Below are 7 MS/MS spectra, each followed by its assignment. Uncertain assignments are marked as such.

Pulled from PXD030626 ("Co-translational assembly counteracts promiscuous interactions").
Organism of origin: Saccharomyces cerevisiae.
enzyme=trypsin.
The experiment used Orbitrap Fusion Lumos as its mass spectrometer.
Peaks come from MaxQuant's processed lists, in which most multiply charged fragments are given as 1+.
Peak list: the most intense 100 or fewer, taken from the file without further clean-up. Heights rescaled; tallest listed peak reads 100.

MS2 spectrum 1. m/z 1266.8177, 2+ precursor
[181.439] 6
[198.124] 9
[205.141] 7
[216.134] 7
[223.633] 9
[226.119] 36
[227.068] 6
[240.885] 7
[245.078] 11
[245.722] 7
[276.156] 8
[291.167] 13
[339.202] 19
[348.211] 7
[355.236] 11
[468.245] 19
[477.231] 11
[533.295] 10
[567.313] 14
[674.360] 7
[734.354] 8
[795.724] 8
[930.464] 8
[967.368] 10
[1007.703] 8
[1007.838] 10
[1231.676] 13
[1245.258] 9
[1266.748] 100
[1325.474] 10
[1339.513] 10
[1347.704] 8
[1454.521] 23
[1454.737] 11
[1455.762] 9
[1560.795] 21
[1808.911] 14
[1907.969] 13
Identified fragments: -
Rank 1: unidentified

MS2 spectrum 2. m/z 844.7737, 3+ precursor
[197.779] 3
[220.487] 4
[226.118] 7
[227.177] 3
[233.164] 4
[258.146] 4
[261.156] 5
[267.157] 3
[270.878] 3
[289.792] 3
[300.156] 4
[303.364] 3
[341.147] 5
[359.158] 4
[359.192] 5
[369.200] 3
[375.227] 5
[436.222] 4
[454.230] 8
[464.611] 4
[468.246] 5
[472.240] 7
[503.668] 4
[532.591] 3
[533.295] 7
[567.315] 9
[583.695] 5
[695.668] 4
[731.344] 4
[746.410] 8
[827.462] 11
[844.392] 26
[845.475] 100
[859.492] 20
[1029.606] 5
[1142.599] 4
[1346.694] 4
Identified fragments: -
Rank 1: none found

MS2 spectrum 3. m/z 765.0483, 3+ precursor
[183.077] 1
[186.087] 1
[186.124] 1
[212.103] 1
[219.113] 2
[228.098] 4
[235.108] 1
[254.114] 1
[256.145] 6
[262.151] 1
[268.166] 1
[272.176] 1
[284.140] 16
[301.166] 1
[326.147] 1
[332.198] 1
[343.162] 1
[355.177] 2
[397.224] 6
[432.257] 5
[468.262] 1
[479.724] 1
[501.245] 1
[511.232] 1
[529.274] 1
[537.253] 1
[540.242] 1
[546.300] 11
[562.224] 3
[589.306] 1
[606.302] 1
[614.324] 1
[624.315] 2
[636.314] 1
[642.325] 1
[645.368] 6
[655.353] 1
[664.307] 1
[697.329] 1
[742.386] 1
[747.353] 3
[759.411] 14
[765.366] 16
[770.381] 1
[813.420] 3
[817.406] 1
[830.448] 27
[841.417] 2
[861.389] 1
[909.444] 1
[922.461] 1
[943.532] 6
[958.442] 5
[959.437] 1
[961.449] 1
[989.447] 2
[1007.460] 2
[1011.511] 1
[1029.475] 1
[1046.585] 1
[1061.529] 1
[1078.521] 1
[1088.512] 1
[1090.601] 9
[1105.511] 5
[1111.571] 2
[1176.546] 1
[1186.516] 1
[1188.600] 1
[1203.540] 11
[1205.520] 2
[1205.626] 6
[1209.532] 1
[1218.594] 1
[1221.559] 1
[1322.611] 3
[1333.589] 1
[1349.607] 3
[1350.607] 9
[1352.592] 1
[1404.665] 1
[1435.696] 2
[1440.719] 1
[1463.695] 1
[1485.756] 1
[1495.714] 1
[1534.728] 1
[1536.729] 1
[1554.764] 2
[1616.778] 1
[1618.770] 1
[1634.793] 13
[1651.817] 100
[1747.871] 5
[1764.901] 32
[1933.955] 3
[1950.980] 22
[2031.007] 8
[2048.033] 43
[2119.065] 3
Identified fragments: -
Rank 1: no reliable match

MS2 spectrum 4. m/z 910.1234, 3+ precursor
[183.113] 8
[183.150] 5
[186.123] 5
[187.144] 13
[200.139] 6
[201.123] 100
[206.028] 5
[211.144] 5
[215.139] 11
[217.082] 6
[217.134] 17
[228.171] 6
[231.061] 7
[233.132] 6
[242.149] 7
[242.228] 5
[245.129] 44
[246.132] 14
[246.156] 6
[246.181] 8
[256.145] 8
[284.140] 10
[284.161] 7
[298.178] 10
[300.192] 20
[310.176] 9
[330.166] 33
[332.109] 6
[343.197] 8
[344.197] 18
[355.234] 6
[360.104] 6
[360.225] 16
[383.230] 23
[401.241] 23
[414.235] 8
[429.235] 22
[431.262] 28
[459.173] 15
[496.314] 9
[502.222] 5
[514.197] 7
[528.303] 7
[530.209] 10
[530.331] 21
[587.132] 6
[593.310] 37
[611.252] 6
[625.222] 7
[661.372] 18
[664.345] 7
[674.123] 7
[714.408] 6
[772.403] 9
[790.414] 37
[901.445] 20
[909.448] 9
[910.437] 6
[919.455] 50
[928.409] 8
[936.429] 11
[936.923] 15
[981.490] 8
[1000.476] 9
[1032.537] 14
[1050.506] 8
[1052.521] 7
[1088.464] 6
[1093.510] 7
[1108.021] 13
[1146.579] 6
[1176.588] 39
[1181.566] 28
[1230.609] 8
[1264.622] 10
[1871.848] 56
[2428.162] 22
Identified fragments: -
Rank 1: unidentified

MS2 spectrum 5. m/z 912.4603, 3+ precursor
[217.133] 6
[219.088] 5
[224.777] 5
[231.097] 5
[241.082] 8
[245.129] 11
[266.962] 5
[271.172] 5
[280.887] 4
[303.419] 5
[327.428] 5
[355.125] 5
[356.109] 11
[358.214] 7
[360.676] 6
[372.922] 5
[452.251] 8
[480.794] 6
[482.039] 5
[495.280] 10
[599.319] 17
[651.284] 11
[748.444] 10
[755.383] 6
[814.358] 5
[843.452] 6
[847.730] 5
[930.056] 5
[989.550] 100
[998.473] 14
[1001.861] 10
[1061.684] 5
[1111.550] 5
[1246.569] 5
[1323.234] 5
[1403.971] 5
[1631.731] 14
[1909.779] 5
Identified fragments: -
Rank 1: none found

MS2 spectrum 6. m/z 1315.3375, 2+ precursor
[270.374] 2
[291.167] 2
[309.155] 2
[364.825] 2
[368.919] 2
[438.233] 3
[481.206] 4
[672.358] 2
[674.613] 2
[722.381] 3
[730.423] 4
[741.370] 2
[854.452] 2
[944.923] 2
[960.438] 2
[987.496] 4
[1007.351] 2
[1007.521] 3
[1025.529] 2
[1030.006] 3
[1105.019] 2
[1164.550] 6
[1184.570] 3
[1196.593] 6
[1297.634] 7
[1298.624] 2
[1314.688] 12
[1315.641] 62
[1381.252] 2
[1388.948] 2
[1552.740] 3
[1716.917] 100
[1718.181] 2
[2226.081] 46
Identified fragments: -
Rank 1: unidentified

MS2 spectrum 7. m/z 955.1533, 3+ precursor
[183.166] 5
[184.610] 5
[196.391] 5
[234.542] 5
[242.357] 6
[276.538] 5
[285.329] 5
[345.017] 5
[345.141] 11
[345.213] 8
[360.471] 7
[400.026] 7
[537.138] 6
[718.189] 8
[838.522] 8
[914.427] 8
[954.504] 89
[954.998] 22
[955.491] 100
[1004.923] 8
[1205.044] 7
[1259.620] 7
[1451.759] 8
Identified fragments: -
Rank 1: not identified